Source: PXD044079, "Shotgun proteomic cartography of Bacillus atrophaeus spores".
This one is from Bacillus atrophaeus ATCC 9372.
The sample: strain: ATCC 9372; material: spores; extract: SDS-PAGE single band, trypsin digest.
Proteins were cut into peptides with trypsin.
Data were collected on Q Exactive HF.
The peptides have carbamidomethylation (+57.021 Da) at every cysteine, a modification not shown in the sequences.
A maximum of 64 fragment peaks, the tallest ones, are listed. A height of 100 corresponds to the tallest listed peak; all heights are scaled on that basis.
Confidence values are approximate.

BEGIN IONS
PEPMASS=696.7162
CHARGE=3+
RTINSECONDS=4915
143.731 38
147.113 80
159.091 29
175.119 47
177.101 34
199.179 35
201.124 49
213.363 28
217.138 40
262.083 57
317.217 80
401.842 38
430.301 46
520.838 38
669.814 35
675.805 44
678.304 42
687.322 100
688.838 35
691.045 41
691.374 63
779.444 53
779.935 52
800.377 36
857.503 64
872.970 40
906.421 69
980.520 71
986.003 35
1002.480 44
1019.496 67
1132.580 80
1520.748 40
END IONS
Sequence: KSEWTAEGITKNEAILGIK, 90%
Modifications: none
Chemical formula: C93H154N24O30
Calculated mass: 2087.1263 Da
Intensity explained: 35%
Annotated peaks: 147.113 [y1], 317.217 [y3], 430.301 [y4], 857.503 [y8], 779.444 [y15(2+)], 980.520 [y18(2+)], 1002.480 [b9], 691.045 [precursor-17(3+)], 159.091 [imm W], 691.374 [precursor-17(3+) isotope]